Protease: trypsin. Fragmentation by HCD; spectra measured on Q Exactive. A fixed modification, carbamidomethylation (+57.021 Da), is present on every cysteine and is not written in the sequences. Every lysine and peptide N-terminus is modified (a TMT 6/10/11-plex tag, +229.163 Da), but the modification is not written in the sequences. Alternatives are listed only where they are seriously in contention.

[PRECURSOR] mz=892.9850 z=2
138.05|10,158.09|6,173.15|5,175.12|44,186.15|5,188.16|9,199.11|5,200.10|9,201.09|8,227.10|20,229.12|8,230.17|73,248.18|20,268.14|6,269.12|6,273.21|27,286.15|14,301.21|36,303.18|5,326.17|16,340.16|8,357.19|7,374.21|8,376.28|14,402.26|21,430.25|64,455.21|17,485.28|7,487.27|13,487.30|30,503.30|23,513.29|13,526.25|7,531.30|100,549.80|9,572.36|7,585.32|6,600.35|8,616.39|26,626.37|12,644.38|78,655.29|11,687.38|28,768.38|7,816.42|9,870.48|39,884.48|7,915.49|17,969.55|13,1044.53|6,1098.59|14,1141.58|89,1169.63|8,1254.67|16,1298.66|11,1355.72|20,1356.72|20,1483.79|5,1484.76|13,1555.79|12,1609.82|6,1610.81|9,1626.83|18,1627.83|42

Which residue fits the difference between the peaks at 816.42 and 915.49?
The distance between the peaks is 99.07, which fits the residue mass of valine (V), 99.07.

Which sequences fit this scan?
AETLPEVEAELAQR
Posterior probability: 99%
Other contenders: n/a

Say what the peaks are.
175.12 (y1), 303.18 (y2), 374.21 (y3), 487.30 (y4), 687.38 (y6), 816.42 (y7), 915.49 (y8), 1044.53 (y9), 1141.58 (y10), 1254.67 (y11), 1355.72 (y12), 1484.76 (y13), 301.21 (b1), 430.25 (b2), 531.30 (b3), 644.38 (b4), 870.48 (b6), 969.55 (b7), 1098.59 (b8), 1169.63 (b9), 1298.66 (b10), 158.09 (y1-NH3), 286.15 (y2-NH3), 357.19 (y3-NH3), 513.29 (b3-H2O), 626.37 (b4-H2O), 273.21 (a1), 402.26 (a2), 503.30 (a3), 616.39 (a4), 884.48 (prec-NH3 2+), 199.11 (int. PE-CO), 200.10 (int. AQ), 201.09 (int. EA), 227.10 (int. PE), 229.12 (int. EV), 326.17 (int. PEV), 455.21 (int. PEVE), 526.25 (int. PEVEA), 655.29 (int. PEVEAE), 230.17 (intact tag), 1356.72 (y12 iso1)

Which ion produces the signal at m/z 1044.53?
The annotation at m/z 1044.53 is y9, which stands for the last 9 residues (EVEAELAQR), charge 1+.

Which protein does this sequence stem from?
Liprin-alpha-4 (PPFIA4, O75335), residues 361 to 374 (not unique: other genes encoding it, 2).